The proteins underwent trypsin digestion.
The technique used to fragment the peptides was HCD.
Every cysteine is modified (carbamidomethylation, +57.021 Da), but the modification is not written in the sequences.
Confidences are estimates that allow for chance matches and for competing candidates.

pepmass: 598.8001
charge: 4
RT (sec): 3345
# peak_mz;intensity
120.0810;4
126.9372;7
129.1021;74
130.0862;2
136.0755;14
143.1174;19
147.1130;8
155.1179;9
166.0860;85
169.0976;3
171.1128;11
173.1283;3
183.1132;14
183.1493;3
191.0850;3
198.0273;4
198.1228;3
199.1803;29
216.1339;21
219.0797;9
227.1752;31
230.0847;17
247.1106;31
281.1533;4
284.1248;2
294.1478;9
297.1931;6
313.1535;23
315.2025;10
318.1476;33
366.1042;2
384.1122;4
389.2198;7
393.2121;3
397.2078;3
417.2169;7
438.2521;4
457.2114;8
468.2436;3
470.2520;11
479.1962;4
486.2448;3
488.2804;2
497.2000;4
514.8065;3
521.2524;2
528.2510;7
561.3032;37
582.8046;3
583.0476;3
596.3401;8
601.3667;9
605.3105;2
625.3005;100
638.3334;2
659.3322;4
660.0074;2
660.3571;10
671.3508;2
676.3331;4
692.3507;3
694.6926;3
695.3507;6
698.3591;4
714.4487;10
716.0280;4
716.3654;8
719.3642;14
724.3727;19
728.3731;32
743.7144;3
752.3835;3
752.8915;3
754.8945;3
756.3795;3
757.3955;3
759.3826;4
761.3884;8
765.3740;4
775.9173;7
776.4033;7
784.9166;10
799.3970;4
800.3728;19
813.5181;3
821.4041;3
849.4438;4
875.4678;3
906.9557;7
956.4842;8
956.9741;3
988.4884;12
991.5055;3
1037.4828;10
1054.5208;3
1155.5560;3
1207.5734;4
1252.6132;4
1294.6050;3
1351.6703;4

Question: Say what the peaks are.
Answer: 147.1130 -> y1 +K, 294.1478 -> y2 +M[+15.9949], 457.2114 -> y3 +Y, 528.2510 -> y4 +A, 625.3005 -> y5 +P, 313.1535 -> y5^2+, 724.3727 -> y6 +V, 470.2520 -> y8^2+ +SK, 1054.5208 -> y9 +D, 692.3507 -> y12^2+ +DIT, 849.4438 -> y15^2+ +SVK, 906.9557 -> y16^2+ +D, 988.4884 -> y17^2+ +Y, 659.3322 -> y17^3+, 716.0280 -> y19^3+ +AV, 247.1106 -> b2 +VM[+15.9949], 318.1476 -> b3 +A, 417.2169 -> b4 +V, 129.1021 -> y1-H2O, 130.0862 -> y1-NH3, 393.2121 -> y3-CH4SO, 561.3032 -> y5-CH4SO, 281.1533 -> y5-CH4SO^2+, 438.2521 -> y8-CH4SO^2+, 956.4842 -> y17-CH4SO^2+, 183.1132 -> b2-CH4SO, 389.2198 -> a4, 297.1931 -> int(SVK-H2O), 315.2025 -> int(SVK), 479.1962 -> int(PAYM[+15.9949]), 136.0755 -> Imm-Y, 716.3654 -> y19^3+ 13C

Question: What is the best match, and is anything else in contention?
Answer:
- VM[+15.9949]AVYDSVKDITDSKVPAYM[+15.9949]K [near certain, 99%]

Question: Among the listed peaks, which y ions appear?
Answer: y1, y2, y3, y4, y5, y6, y8, y9, y12, y15, y16, y17 and y19.

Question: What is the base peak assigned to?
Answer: The identity of the m/z 625.3005 peak is y5: the last 5 residues (PAYMK), charge 1+.

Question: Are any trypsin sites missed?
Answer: Cleavage was missed after K9 and K15, for a total of 2.

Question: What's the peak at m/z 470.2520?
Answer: The signal at m/z 470.2520 corresponds to y8^2+, namely the last 8 residues (SKVPAYMK), charge 2+.